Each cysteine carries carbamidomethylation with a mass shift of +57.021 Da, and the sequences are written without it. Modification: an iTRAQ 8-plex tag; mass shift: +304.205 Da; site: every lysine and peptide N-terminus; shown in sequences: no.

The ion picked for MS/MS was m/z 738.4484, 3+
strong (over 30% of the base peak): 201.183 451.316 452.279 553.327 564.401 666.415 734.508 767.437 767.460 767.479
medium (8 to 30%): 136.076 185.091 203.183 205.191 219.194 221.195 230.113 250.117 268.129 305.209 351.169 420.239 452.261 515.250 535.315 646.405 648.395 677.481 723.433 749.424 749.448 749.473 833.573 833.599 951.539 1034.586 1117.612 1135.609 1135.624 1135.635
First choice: FTITPSTTQVVGILK - 99%
Modified residues: only the fixed ones
Formula: C88[13C]14H173N23[15N]2O28
Error: -2.6 ppm
Explained intensity: 61%
Bond coverage: 10 of 14
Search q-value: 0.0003
Taxon: Felis catus
Measured neutral mass: 2212.323 Da
Peak assignments:
mz,ion
767.460,b4
451.316,y1
734.508,y4
666.415,b3
564.401,y2
452.279,b1
553.327,b2
535.315,b2-H2O
833.573,y5
749.448,b4-H2O
305.209,whole tag
951.539,b6
677.481,y3
1135.635,b8-H2O
648.395,b3-H2O
185.091,PS internal
1034.586,b7-H2O
230.113,TQ internal

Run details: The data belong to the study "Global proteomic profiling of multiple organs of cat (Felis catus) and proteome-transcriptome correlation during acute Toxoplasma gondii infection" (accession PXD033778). The sample is from Felis catus. Sample details: time: 7 days post-infection. Digestion enzyme: trypsin. Which instrument? TripleTOF 5600.